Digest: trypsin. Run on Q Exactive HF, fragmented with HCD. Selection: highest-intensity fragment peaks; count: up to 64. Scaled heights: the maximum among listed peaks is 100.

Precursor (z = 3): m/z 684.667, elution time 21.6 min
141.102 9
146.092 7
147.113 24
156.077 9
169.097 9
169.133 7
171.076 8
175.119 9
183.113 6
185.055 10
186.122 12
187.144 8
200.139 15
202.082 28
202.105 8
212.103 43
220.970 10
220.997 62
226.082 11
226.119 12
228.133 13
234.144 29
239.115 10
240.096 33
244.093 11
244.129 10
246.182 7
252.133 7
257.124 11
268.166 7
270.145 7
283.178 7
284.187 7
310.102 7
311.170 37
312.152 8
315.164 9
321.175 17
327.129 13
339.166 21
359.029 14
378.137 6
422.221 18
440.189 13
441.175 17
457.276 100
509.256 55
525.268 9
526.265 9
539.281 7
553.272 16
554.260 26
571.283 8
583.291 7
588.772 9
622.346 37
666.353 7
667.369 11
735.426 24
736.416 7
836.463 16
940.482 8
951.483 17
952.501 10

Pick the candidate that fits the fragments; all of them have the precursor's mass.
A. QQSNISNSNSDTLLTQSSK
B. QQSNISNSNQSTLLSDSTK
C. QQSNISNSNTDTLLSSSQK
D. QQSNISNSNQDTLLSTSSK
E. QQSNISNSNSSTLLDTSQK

The answer is D. Matched b and y ions by option: 5 for A, 4 for B, 3 for C, 11 for D and 3 for E.

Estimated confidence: confident
Fragment matches: y1 147.113, y2 234.144, y3 321.175, y4 422.221, y5 509.256, y6 622.346, y7 735.426, y8 836.463, y9 951.483, b2 257.124, b5 571.283, b2-H2O 239.115, b2-NH3 240.096, b3-NH3 327.129, b4-H2O 440.189, b4-NH3 441.175, b5-H2O 553.272, b5-NH3 554.260, SNI internal 315.164